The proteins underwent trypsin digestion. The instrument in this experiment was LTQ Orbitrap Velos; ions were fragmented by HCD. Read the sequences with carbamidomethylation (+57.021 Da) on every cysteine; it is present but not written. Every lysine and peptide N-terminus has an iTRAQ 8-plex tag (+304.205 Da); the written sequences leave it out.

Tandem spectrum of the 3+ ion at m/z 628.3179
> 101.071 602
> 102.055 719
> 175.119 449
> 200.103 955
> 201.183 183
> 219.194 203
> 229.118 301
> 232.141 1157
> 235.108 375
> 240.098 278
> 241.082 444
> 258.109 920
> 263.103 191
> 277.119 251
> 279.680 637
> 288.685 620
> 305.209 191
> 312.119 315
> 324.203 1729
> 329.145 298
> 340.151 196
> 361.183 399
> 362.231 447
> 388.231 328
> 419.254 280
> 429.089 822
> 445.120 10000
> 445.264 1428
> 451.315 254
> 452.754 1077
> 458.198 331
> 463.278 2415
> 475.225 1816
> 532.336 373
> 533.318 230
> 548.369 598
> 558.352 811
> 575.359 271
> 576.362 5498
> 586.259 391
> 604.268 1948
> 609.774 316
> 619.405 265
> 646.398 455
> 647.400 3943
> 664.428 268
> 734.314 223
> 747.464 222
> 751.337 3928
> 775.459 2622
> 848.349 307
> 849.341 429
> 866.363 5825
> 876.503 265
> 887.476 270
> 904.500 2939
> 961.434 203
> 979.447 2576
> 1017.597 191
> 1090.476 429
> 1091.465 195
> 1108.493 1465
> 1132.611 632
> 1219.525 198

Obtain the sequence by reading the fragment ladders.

The precursor appears at m/z 628.3179 with charge 3+; its neutral mass is 1881.932 Da.

The y ions, taken from the C-terminus, build up from water plus a proton (19.018):
y1 175.119: +156.101 = R
y2 232.141: +57.022 = G
y3 361.183: +129.042 = E
y4 475.225: +114.042 = N
y5 604.268: +129.043 = E
y6 751.337: +147.069 = F
y7 866.363: +115.026 = D
y8 979.447: +113.084 = L/I
y9 1108.493: +129.046 = E
From the last y ion up to MH+: 774.45 = residues left unassigned

b-ion ladder, read starting at the N-terminus, from a single proton (1.007):
b1 362.231: +361.224 = G with the terminal +304.21
b2 463.278: +101.047 = T
b3 576.362: +113.084 = L/I
b4 647.400: +71.038 = A
b5 775.459: +128.059 = Q
b6 904.500: +129.041 = E
b7 1017.597: +113.097 = L/I
b8 1132.611: +115.014 = D

The peptide GTLAQELDFENEGR is the match, with a theoretical mass of 1881.938 Da. Telling L from I takes more than these masses.

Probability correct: 0.99
Ions assigned:
- 175.119: y1 +R
- 232.141: y2 +G
- 361.183: y3 +E
- 475.225: y4 +N
- 604.268: y5 +E
- 751.337: y6 +F
- 866.363: y7 +D
- 979.447: y8 +L
- 1108.493: y9 +E
- 362.231: b1 +G
- 463.278: b2 +T
- 576.362: b3 +L
- 647.400: b4 +A
- 775.459: b5 +Q
- 904.500: b6 +E
- 1017.597: b7 +L
- 1132.611: b8 +D
- 458.198: y4-NH3
- 586.259: y5-H2O
- 734.314: y6-NH3
- 848.349: y7-H2O
- 849.341: y7-NH3
- 961.434: y8-H2O
- 1090.476: y9-H2O
- 1091.465: y9-NH3
- 1219.525: y10-NH3
- 609.774: y10-H2O++
- 445.264: b2-H2O
- 558.352: b3-H2O
- 887.476: b6-NH3
- 548.369: a3
- 619.405: a4
- 747.464: a5
- 876.503: a6
- 200.103: int AQ
- 229.118: int LD
- 235.108: int DF-CO
- 240.098: int QE-H2O
- 258.109: int QE
- 263.103: int DF
- 277.119: int FE
- 329.145: int AQE
- 101.071: Q immonium
- 102.055: E immonium
- 305.209: intact tag